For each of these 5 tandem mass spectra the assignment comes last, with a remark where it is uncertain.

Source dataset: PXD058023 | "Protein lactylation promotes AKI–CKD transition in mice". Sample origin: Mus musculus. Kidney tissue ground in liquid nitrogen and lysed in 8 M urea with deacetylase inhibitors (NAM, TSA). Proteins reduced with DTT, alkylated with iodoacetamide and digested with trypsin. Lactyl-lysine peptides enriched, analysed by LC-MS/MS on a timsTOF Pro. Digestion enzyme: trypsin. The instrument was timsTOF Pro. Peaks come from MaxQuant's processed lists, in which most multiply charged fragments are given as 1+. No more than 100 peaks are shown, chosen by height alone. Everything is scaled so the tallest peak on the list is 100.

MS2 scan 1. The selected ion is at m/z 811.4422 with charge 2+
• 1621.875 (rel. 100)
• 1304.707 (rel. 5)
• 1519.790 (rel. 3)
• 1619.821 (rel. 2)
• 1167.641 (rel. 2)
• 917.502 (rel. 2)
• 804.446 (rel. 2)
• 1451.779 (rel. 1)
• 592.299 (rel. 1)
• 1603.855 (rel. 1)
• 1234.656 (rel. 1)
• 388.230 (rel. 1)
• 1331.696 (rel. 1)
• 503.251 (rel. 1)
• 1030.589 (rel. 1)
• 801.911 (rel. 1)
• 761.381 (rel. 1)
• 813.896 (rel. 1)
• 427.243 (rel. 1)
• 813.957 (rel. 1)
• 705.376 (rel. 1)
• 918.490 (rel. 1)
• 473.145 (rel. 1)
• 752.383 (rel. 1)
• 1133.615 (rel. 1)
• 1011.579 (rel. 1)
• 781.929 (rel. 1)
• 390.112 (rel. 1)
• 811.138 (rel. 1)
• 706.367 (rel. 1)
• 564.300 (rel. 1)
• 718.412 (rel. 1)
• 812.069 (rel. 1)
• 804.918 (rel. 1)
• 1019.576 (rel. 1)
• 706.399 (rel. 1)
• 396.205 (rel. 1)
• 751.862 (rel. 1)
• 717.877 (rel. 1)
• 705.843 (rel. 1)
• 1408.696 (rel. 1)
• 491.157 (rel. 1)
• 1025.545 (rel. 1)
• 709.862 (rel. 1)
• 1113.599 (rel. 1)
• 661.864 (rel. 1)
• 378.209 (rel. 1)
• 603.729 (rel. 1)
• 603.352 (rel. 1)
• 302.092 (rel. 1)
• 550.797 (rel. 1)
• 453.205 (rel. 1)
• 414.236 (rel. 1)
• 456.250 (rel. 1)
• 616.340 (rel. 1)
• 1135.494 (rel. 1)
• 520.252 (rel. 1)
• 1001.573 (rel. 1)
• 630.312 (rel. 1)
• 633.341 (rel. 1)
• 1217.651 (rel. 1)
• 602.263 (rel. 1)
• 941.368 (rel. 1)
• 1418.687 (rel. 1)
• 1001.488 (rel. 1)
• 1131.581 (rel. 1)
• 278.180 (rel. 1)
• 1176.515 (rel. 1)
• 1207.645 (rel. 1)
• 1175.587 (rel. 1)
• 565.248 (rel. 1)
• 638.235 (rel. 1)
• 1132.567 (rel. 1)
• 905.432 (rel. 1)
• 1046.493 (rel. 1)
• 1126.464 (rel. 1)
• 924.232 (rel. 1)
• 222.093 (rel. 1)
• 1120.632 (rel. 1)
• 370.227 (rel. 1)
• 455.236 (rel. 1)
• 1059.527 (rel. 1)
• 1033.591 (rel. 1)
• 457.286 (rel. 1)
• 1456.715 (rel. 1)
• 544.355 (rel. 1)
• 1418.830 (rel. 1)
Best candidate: GLFHHISK(hib)LDGGVR, probability 35%; else another sequence or form, probability 65%
Ion assignments: 388.23 = y4 | 427.24 = a4 | 455.24 = b4 | 564.30 = a5 | 592.30 = b5 | 616.34 = y6 | 705.38 = b6 | 717.88 = y12-NH3++ | 917.50 = y8 | 1030.59 = y9 | 1167.64 = y10 | 1234.66 = b10 | 1304.71 = y11 | 1451.78 = y12 | 1621.88 = parent

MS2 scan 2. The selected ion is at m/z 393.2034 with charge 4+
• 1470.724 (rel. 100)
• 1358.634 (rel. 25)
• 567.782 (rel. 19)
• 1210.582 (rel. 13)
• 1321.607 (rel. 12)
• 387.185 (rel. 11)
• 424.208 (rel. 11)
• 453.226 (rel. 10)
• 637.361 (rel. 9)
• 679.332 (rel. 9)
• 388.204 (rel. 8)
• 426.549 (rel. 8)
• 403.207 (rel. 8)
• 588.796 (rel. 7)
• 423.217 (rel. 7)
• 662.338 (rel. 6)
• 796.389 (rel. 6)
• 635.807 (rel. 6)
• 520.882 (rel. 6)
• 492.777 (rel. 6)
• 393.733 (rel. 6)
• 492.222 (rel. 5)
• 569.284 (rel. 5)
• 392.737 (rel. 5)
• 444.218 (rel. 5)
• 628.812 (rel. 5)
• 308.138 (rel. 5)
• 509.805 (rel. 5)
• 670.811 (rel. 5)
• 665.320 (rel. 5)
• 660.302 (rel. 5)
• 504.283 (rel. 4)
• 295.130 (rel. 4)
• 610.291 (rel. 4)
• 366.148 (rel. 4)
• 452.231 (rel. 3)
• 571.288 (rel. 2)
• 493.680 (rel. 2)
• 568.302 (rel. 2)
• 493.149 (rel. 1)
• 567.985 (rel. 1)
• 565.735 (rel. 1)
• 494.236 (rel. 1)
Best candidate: VLSHTEEHK(hib)KFE, probability 65%; else VLSHTEEHKK(hib)FE, probability 25%
The fragments leave the site open.
Species: Mus musculus
Ion assignments (top candidate): 295.13 = y2 | 423.22 = y3 | 424.21 = y9+++ | 452.23 = y6++ | 453.23 = y10+++ | 635.81 = y9++ | 637.36 = y4 | 670.81 = y10-NH3++ | 679.33 = y10++ | 796.39 = b7 | 1470.72 = y11

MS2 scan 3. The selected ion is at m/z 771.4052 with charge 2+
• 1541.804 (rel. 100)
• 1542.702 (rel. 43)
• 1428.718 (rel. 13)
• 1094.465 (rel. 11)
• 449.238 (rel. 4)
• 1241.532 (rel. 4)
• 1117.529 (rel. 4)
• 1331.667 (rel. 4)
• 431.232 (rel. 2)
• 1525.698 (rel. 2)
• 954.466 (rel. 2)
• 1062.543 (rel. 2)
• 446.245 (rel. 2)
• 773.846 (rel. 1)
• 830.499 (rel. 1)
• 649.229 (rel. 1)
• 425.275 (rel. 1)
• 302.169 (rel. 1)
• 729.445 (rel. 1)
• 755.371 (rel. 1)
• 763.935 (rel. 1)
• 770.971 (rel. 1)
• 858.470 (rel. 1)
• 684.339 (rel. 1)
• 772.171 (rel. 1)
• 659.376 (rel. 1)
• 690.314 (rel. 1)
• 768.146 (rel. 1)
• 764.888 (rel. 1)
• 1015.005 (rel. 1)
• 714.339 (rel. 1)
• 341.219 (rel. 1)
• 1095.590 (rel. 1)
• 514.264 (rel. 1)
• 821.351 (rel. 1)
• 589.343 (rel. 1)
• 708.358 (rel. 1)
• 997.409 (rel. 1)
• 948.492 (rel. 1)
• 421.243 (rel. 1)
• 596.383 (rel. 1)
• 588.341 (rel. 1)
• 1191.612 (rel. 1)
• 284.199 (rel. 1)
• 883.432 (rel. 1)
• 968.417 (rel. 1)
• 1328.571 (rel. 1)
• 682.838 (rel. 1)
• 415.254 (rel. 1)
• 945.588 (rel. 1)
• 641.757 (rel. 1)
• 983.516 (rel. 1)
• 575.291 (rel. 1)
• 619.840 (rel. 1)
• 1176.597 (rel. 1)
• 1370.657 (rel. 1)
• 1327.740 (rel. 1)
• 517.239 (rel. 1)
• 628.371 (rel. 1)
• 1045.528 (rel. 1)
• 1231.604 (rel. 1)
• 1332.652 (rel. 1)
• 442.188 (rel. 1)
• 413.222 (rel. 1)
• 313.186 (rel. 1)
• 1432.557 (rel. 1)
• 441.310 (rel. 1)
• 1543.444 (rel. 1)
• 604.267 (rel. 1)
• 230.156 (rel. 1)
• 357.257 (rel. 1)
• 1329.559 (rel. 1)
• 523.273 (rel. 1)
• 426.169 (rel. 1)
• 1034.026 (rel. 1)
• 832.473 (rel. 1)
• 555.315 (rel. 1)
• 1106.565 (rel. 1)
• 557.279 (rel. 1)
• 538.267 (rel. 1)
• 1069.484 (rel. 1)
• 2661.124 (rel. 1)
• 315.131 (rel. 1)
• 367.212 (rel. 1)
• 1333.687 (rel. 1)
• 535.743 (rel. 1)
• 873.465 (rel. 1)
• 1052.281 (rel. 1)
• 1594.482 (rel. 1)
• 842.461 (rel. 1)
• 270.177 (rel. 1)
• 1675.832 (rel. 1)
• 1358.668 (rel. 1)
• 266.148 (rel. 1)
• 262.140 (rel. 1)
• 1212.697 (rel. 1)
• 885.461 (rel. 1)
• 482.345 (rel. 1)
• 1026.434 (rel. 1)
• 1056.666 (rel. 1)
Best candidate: LPK(hib)YAQAGFEGFK, probability 40%; else another sequence or form, probability 60%
Ion assignments: 425.28 = b3 | 449.24 = b8-H2O++ | 523.27 = b9-NH3++ | 588.34 = b4 | 659.38 = b5 | 684.34 = y6 | 755.37 = y7 | 858.47 = b7 | 883.43 = y8 | 954.47 = y9 | 1045.53 = b9-NH3 | 1117.53 = y10 | 1191.61 = b10 | 1231.60 = b11-NH3 | 1331.67 = y11 | 1428.72 = y12 | 1541.80 = parent

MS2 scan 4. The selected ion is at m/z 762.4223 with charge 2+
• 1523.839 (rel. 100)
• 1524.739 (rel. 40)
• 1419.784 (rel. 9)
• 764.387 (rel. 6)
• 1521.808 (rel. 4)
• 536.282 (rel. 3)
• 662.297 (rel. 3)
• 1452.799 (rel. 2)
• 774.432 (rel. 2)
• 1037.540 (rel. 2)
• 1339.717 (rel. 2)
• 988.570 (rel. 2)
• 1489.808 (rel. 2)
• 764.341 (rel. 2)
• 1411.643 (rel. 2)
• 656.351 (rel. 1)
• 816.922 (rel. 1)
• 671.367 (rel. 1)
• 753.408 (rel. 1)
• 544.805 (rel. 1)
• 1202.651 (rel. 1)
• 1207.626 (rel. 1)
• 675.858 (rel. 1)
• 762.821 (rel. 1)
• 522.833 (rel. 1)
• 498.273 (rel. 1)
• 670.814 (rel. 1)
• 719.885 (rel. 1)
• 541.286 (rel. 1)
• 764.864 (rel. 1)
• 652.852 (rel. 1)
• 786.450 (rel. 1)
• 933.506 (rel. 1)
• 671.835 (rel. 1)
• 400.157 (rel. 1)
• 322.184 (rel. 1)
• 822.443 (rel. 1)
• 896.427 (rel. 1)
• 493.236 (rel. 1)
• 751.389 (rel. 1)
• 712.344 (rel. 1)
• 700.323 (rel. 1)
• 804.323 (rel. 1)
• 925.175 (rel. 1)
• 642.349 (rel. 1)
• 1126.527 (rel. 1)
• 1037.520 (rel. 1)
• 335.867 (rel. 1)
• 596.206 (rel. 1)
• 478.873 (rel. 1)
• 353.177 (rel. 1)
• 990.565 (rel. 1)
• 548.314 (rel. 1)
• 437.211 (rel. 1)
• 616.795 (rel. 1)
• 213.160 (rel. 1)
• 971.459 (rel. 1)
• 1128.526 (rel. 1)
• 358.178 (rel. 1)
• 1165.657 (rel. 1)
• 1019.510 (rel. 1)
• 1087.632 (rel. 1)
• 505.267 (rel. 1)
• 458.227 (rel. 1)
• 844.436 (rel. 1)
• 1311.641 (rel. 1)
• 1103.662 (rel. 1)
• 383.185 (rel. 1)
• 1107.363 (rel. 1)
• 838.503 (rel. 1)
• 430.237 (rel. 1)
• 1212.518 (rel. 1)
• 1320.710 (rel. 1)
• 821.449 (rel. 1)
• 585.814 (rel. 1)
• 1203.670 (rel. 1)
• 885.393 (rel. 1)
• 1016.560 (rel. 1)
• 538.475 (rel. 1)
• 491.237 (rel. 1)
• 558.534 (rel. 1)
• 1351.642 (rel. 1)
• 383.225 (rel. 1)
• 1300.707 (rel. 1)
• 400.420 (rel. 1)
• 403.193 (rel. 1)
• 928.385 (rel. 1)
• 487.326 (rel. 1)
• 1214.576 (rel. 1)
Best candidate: AIHDVK(hib)ATDLGLGK, probability 40%; else another sequence or form, probability 60%
Ion assignments: 322.18 = b3 | 437.21 = b4 | 487.33 = y5 | 536.28 = b5 | 753.41 = parent-H2O++ | 774.43 = y8 | 821.45 = b7 | 988.57 = y9 | 1019.51 = b9-H2O | 1037.52 = b9 | 1087.63 = y10 | 1202.65 = y11 | 1207.63 = b11 | 1320.71 = b12 | 1339.72 = y12 | 1452.80 = y13 | 1523.84 = parent

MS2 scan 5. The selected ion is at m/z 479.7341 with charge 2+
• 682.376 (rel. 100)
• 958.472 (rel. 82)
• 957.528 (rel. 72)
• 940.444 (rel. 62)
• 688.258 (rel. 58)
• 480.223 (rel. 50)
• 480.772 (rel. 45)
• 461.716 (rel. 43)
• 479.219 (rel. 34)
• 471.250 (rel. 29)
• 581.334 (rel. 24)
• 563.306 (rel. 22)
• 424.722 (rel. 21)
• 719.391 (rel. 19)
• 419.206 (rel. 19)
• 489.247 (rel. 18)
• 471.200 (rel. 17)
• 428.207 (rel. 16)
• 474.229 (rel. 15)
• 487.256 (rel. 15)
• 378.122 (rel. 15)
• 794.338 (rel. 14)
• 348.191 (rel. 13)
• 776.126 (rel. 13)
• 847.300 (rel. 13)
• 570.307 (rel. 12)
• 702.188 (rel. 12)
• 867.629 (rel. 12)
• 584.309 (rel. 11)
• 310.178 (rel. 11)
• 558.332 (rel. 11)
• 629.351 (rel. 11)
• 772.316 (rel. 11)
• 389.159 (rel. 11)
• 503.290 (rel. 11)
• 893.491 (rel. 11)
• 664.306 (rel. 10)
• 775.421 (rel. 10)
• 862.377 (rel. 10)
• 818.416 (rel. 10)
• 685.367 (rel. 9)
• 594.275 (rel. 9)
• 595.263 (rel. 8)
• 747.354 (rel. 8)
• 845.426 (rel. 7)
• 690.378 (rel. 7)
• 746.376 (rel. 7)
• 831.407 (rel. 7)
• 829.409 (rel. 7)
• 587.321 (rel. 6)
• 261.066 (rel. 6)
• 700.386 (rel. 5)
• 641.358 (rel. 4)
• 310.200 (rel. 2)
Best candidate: EM(ox)TGK(hib)YK, probability 85%; else another sequence or form, probability 15%
Formula: C41H67N9O15S
Calculated mass: 957.4477 Da
Species: Mus musculus
Ion assignments: 310.18 = y2 | 581.33 = y4 | 682.38 = y5 | 794.34 = b6-H2O | 829.41 = y6